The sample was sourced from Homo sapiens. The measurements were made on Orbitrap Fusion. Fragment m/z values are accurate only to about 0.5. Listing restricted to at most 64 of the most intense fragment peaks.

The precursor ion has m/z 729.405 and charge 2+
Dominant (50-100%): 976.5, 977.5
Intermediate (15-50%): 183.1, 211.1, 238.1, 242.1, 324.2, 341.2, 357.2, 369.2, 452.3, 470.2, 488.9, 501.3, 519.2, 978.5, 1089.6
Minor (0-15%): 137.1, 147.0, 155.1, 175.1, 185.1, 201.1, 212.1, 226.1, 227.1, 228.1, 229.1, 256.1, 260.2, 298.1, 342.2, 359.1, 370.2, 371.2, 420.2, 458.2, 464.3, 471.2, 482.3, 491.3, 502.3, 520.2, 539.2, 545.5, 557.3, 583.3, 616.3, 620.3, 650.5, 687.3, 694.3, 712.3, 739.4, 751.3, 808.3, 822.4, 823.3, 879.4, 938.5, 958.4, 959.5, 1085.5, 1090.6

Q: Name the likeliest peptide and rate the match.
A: ASPLLPANHVTMAK[Label:13C(6)15N(2)]
Certainty: 99%

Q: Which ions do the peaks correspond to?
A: 155.1 [y1+], 226.1 [y2+], 357.2 [y3+], 458.2 [y4+], 557.3 [y5+], 694.3 [y6+], 808.3 [y7+], 879.4 [y8+], 976.5 [y9+], 488.9 [y9++], 1089.6 [y10+], 545.5 [y10++], 256.1 [b3+], 369.2 [b4+], 482.3 [b5+], 137.1 [y1-H2O+], 539.2 [y5-H2O+], 958.4 [y9-H2O+], 959.5 [y9-NH3+], 238.1 [b3-H2O+], 464.3 [b5-H2O+], 228.1 [a3+], 341.2 [a4+], 977.5 [y9+ M+1], 1090.6 [y10+ M+1]

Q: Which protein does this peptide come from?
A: Isoleucine--tRNA ligase, mitochondrial (IARS2, Q9NSE4), residues 373 to 386.

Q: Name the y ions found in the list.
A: y1, y2, y3, y4, y5, y6, y7, y8, y9 and y10.